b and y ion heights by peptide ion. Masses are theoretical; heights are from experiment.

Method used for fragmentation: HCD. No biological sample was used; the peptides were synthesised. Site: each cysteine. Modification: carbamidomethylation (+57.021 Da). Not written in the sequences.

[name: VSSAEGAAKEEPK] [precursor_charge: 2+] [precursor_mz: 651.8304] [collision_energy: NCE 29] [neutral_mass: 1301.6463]
Mass  rel. int.  assignment
602.296  100  y12++
558.780  85  y11++
244.166  82  y2
829.441  72  y8
1059.495  42  b11
958.484  38  y9
1116.553  27  y11
701.383  24  y6
515.264  22  y10++
187.108  20  b2
1029.521  16  y10
630.346  13  y5
772.420  13  y7
479.746  13  y9++
502.251  10  y4
930.453  9  b10
1203.585  9  y12
474.219  8  b5
345.177  7  b4
415.224  6  y8++
274.140  6  b3
373.208  5  y3
147.113  5  y1
673.315  4  b8
578.778  2  b12++
531.241  2  b6
801.410  2  b9
530.251  1  b11++

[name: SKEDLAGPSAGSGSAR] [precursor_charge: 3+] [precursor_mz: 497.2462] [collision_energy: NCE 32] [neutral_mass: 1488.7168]
Mass  rel. int.  assignment
534.263  100  y6
692.332  39  y8
605.300  39  y7
701.346  31  b7
477.242  27  y5
390.210  26  y4
395.196  22  y9++
644.325  13  b6
789.385  10  y9
573.281  9  y13++
573.288  9  b5
175.119  8  y1
216.134  8  b2
846.406  8  y10
885.431  6  b9
460.204  6  b4
333.188  6  y3
345.177  3  b3
239.124  3  y5++
443.219  3  b9++
351.177  2  b7++
246.156  2  y2
917.444  2  y11
423.707  2  y10++
459.225  2  y11++

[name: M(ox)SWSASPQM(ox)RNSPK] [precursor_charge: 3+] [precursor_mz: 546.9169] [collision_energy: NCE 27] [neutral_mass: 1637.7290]
Mass  rel. int.  assignment
609.798  100  y11++
702.838  57  y12++
566.282  28  y10++
746.354  27  y13++
530.764  20  y9++
235.075  20  b2
487.248  15  y8++
421.154  12  b3
244.166  7  y2
147.113  7  y1
973.488  3  y8

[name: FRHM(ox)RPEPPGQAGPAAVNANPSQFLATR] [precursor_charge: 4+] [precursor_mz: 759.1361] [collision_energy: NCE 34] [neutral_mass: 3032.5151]
Mass  rel. int.  assignment
739.359  100  b13++
919.500  84  y8
858.923  50  b16++
823.404  37  b15++
822.447  28  y7
175.119  25  y1
1033.542  25  y9
908.457  23  b17++
735.415  20  y6
607.356  19  y5
675.330  19  b11++
460.253  18  y8++
493.242  16  b13+++
667.667  15  b19+++
474.235  14  b12+++
1058.019  12  b20++
347.204  11  y3
710.849  11  b12++
965.479  11  b18++
1218.623  10  y11
970.468  10  b7
1000.997  9  b19++
276.167  8  y2
525.593  6  b14+++
572.951  6  b16+++
450.556  4  b11+++

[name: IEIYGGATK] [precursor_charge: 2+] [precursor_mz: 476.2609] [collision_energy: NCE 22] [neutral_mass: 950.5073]
Mass  rel. int.  assignment
709.388  100  y7
243.134  88  b2
596.304  40  y6
838.430  26  y8
147.113  16  y1
433.241  11  y5
356.218  11  b3
355.198  7  y7++
576.303  5  b5

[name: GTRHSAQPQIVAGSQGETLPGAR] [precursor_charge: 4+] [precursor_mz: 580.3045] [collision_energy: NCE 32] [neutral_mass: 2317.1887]
Mass  rel. int.  assignment
400.230  100  y4
614.362  26  y6
538.783  25  b10++
588.318  24  b11++
800.426  20  y8
513.314  18  y5
623.836  17  b12++
652.347  16  b13++
200.619  16  y4++
303.178  11  y3
175.119  11  y1
482.241  9  b9++
788.403  8  b16++
743.405  8  y7
159.076  6  b2
903.448  5  b18++
759.892  5  b15++
852.924  5  b17++
695.863  4  b14++
610.306  4  b6
464.244  3  b14+++
640.329  3  b19+++
257.161  2  y5++
715.366  2  b22+++
435.234  2  b13+++
270.138  2  b5++
602.634  2  b18+++
416.227  2  b12+++

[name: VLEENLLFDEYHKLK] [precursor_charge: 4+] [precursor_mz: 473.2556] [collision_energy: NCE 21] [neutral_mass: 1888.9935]
Mass  rel. int.  assignment
540.280  100  y8++
596.822  40  y9++
585.288  17  b5
698.372  15  b6
466.745  8  y7++
342.202  6  b3
398.217  5  y9+++
360.522  4  y8+++
653.364  4  y10++
213.160  3  b2
409.232  2  y6++
597.649  2  y14+++
471.245  2  b4
473.926  1  y11+++
147.113  1  y1
932.484  1  y7
435.912  1  y10+++
525.351  1  y4
688.414  1  y5
774.906  1  y12++
388.292  1  y3
817.457  1  y6
710.385  1  y11++
260.197  1  y2
344.711  1  y5++
559.954  1  y13+++
839.428  1  y13++
811.456  1  b7
1079.552  1  y8

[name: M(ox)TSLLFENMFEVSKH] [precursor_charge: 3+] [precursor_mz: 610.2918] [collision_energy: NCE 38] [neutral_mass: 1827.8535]
Mass  rel. int.  assignment
156.077  100  y1
249.090  23  b2
746.383  22  y6
371.204  20  y3
599.315  17  y5
470.272  16  y4
449.206  9  b4
562.291  8  b5
877.424  6  y7
991.467  6  y8
1120.509  6  y9
634.292  5  y10++
1267.578  4  y10
336.122  4  b3
373.695  3  y6++
838.401  3  b7
560.758  2  y9++

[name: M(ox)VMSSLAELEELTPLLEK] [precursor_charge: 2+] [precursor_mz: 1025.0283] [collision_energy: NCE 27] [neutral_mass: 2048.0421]
Mass  rel. int.  assignment
599.376  100  y5
1384.757  64  y12
378.152  52  b3
1071.593  49  y9
247.111  48  b2
700.424  46  y6
1184.677  46  y10
1313.720  46  y11
1671.905  28  y15
942.551  26  y8
1497.841  22  y13
1584.873  17  y14
865.379  16  b8
813.508  15  y7
389.239  14  y3
665.300  13  b6
736.337  13  b7
465.184  12  b4
1802.946  12  y16
276.155  12  y2
978.463  10  b9
1236.549  10  b11
1450.680  6  b13
147.113  6  y1
1107.506  6  b10
1349.633  4  b12
552.216  4  b5
502.324  3  y4

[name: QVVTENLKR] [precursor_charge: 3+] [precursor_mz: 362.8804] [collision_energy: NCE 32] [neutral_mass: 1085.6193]
Mass  rel. int.  assignment
530.341  100  y4
380.719  93  y6++
175.119  79  y1
659.383  69  y5
760.431  68  y6
303.214  56  y2
416.298  50  y3
330.195  17  y5++
265.674  14  y4++
430.253  12  y7++
208.653  7  y3++
228.134  4  b2
859.500  3  y7

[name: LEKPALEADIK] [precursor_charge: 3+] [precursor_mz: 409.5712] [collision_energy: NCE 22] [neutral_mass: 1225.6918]
Mass  rel. int.  assignment
243.134  100  b2
260.197  76  y2
557.311  70  y10++
492.790  60  y9++
484.258  45  b9++
575.304  38  y5
856.477  34  y8
446.261  27  y4
539.319  21  b5
391.226  18  b7++
147.113  17  y1
428.742  14  y8++
652.403  13  b6
326.705  12  b6++
688.388  5  y6
375.224  5  y3
967.509  5  b9
781.445  5  b7
270.163  4  b5++

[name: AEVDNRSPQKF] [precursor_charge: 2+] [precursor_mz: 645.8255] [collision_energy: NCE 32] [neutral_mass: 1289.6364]
Mass  rel. int.  assignment
997.470  100  b9
201.087  79  b2
294.181  40  y2
991.496  36  y8
772.358  35  b7
1090.564  30  y9
876.469  25  y7
545.786  24  y9++
685.326  18  b6
438.738  14  y7++
519.293  9  y4
610.307  8  y10++
300.155  8  b3
606.325  6  y5
762.426  6  y6
496.251  6  y8++
563.286  5  b10++
1125.565  4  b10
415.182  4  b4
166.086  3  y1
869.411  3  b8
386.683  3  b7++
435.209  2  b8++
499.239  2  b9++
529.225  2  b5

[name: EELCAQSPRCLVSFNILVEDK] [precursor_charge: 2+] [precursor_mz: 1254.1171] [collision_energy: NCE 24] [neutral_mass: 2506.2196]
Mass  rel. int.  assignment
1181.064  100  b20++
1125.074  81  y19++
1443.672  70  b12
603.335  65  y5
391.182  56  y3
490.251  50  y4
1904.899  42  b16
952.953  41  b16++
1189.596  40  y20++
1059.030  39  b18++
1064.562  35  y9
896.411  30  b15++
262.140  27  y2
1123.551  23  b19++
830.462  22  y7
1677.772  21  b14
716.419  20  y6
1530.704  17  b13

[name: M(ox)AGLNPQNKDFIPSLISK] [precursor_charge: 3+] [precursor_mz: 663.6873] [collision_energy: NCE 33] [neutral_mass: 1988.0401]
Mass  rel. int.  assignment
644.398  100  y6
234.145  41  y2
219.080  39  b2
743.917  27  y13++
276.101  17  b3
347.229  17  y3
1019.577  15  y9
147.113  13  y1
757.482  11  y7
904.550  10  y8
503.228  10  b5
322.703  9  y6++
800.938  8  y14++
547.345  8  y5
885.991  7  y16++
460.313  6  y4
1261.715  6  y11
389.185  5  b4
543.256  5  b10++
1147.672  4  y10
921.510  4  y17++
1085.504  3  b10
673.332  3  b12++
574.340  2  y10++
1486.826  2  y13
1232.573  2  b11
616.790  2  b11++
1345.657  2  b12
695.390  2  y12++
631.361  1  y11++
857.480  1  y15++
728.340  1  b7
1389.774  1  y12
600.281  1  b6